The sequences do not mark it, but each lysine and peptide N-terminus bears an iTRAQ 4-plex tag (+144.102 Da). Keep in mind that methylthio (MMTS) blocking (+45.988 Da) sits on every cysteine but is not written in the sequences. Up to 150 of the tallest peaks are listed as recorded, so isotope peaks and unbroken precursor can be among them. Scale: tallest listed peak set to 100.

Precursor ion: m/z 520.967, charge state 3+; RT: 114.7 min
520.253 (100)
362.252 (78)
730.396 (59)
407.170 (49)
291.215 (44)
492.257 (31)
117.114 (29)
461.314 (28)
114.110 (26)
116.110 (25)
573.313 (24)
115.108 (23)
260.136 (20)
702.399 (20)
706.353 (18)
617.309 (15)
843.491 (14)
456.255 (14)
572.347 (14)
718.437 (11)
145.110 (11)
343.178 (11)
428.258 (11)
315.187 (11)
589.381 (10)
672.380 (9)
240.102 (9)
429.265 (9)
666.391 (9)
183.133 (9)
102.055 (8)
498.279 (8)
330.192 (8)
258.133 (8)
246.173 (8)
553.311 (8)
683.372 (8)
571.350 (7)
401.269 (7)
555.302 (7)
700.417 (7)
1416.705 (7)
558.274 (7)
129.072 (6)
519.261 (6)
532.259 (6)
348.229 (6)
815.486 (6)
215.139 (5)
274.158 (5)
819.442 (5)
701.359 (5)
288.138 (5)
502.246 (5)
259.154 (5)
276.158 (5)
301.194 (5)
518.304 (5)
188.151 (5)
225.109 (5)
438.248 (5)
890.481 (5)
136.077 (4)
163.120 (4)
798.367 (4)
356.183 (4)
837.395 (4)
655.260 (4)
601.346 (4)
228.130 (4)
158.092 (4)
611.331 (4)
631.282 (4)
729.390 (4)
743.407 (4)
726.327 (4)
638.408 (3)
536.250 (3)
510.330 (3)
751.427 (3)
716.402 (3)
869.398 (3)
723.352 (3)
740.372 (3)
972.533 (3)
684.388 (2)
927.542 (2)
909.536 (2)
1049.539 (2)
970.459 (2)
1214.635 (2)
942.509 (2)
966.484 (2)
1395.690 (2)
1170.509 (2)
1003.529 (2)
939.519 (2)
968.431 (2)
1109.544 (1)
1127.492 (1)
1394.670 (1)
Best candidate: DM(ox)LPILEQVAK, probability 99%
Explained intensity: 53%; Cleavages seen: 9 of 10; Taxon: Acidithiobacillus ferrooxidans
Peaks accounted for: imm. E = 102.055; tag reporter = 114.110; tag reporter = 115.108; tag reporter = 116.110; tag reporter = 117.114; cleaved tag = 145.110; b1+ = 260.136; y1+ = 291.215; y2+ = 362.252; b2+ = 407.170; b3-CH4SO+ = 456.255; y3+ = 461.314; a3+ = 492.257; b3-H2O+ = 502.246; b4-CH4SO+ = 553.311; y4-NH3+ = 572.347; y4+ = 589.381; b4+ = 617.309; b5-CH4SO+ = 666.391; y5-H2O+ = 700.417; a5+ = 702.399; b5+ = 730.396; a6+ = 815.486; b6+ = 843.491; b7+ = 972.533

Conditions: Taxon: Acidithiobacillus ferrooxidans ATCC 53993. Conditions of this sample: strain: ATCC 53993; material: cells; itraq mix: control (114), adapted to 100 mM CdSO4 (115), 60 min shock in 75 mM CdSO4 (116). Protease: trypsin. Spectra were acquired on TripleTOF 5600.